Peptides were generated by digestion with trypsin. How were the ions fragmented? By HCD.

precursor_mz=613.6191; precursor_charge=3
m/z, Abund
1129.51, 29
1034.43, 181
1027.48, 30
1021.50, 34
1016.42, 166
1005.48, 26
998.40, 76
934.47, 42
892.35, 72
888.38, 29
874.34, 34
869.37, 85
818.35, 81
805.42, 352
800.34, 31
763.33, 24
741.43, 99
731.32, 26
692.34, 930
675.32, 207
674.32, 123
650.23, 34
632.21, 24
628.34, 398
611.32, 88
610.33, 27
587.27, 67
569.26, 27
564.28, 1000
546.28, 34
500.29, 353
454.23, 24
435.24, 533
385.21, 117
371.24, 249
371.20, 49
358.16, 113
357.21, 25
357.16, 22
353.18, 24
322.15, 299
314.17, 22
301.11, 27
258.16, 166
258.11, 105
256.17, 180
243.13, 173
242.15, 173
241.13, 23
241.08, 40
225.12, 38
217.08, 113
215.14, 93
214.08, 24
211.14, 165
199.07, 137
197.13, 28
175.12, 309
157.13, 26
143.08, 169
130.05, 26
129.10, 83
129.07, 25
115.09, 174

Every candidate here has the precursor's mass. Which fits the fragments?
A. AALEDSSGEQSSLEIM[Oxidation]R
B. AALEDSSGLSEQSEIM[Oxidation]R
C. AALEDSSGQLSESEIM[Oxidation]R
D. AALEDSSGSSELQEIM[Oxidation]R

D, that is, AALEDSSGSSELQEIM[Oxidation]R.

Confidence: 0.99
Assignments: 115.09 [a2], 143.08 [b2], 175.12 [y1], 199.07 [internal SE-H2O], 215.14 [internal LE-CO], 217.08 [internal SE], 225.12 [internal LE-H2O], 242.15 [internal LQ], 243.13 [internal LE], 256.17 [b3], 258.11 [internal QE], 258.16 [y2-CH4SO], 314.17 [internal ALE], 322.15 [y2], 357.21 [a4], 358.16 [internal LED], 371.24 [y3-CH4SO], 385.21 [b4], 435.24 [y3], 546.28 [y4-H2O], 564.28 [y4], 569.26 [b6-H2O], 587.27 [b6], 628.34 [y5-CH4SO], 674.32 [y5-H2O], 675.32 [y5-NH3], 692.34 [y5], 731.32 [b8], 741.43 [y6-CH4SO], 800.34 [b9-H2O], 805.42 [y6], 818.35 [b9], 934.47 [y7], 1016.42 [b11-H2O], 1021.50 [y8], 1034.43 [b11], 1129.51 [b12-H2O]